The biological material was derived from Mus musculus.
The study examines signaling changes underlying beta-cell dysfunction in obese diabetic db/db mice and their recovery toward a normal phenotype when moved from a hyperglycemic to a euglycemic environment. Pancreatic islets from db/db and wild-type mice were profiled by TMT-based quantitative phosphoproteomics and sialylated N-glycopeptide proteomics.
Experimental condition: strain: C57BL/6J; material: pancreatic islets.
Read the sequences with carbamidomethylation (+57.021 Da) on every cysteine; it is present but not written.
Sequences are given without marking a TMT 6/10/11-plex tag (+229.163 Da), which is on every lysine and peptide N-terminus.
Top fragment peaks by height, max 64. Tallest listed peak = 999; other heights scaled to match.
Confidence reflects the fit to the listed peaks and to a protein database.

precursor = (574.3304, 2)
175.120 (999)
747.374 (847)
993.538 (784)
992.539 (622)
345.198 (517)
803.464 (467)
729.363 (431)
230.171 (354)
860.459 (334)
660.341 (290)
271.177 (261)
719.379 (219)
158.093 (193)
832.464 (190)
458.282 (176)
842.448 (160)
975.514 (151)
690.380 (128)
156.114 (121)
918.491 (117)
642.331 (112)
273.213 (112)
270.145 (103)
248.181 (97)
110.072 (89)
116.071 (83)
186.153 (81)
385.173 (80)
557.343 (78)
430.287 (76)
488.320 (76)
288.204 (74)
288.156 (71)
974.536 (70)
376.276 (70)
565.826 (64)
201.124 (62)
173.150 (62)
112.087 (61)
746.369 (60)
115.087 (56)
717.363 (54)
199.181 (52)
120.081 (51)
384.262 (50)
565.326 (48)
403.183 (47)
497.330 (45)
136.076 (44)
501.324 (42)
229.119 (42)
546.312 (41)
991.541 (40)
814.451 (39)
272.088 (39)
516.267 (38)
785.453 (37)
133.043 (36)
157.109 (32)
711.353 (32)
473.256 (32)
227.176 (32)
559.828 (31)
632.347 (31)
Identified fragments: 175.12 [y1]; 288.20 [y2]; 488.32 [y4]; 690.38 [y6]; 803.46 [y7]; 345.20 [b1]; 458.28 [b2]; 660.34 [b4]; 747.37 [b5]; 860.46 [b6]; 157.11 [y1-H2O]; 158.09 [y1-NH3]; 271.18 [y2-NH3]; 384.26 [y3-NH3]; 557.34 [y5-H2O]; 785.45 [y7-H2O]; 642.33 [b4-H2O]; 729.36 [b5-H2O]; 842.45 [b6-H2O]; 430.29 [a2]; 632.35 [a4]; 719.38 [a5]; 832.46 [a6]; 565.33 [p-H2O 2+]; 199.18 [internal LL-CO]; 201.12 [internal SL]; 227.18 [internal LL]; 229.12 [internal IN[Deamidated]]; 270.15 [internal SSL-H2O]; 288.16 [internal SSL]; 403.18 [internal IN[Deamidated]SS]; 112.09 [Imm-R-NH3]; 230.17 [whole tag]; 565.83 [p-H2O 2+ 13C]
ID: DIN[Deamidated]SSLLR
Estimated confidence: 0.99
Elemental formula: C46[13C]4H87N12[15N]O17
Calculated monoisotopic mass: 1146.6447 Da
Explained intensity: 68%
Cleavages seen: 6 of 7
From protein: Chromaffin granule amine transporter (Slc18a1, Q8R090)
Position in protein: 56-63
Measured neutral mass: 1146.646 Da
Residues the ladder does not order: N3-S4